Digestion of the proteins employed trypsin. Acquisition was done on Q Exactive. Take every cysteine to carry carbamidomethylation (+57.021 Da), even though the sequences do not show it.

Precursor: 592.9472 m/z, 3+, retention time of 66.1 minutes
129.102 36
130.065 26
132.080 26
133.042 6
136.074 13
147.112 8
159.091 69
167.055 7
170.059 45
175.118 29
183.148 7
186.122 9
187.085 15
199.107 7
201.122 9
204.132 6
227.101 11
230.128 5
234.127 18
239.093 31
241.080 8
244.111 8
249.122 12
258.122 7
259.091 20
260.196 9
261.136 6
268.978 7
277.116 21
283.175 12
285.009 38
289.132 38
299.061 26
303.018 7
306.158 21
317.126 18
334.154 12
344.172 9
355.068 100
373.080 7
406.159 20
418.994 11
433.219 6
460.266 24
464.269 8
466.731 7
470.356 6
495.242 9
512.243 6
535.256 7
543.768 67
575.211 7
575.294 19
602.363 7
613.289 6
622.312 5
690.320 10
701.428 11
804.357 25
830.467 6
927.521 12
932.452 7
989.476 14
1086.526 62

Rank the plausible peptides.
1) WFEEVPGKNDDVWR | 99%

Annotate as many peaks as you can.
y1 175.118, y3 460.266, y4 575.294, y5 690.320, y6 804.357, y7 932.452, y7²⁺ 466.731, y8 989.476, y8²⁺ 495.242, y9 1086.526, y9²⁺ 543.768, b2 334.154, y2-NH3 344.172, b9-H2O²⁺ 535.256, a2 306.158, int. PGK 283.175, int. FEE 406.159, int. PGKND 512.243, imm. W 159.091

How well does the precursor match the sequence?
The theoretical value, m/z 592.9495, yields a relative error of -3.9 ppm.

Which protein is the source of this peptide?
Uncharacterized protein (NITMOv2_4591, A0A0K2GJ39), residues 524 to 537.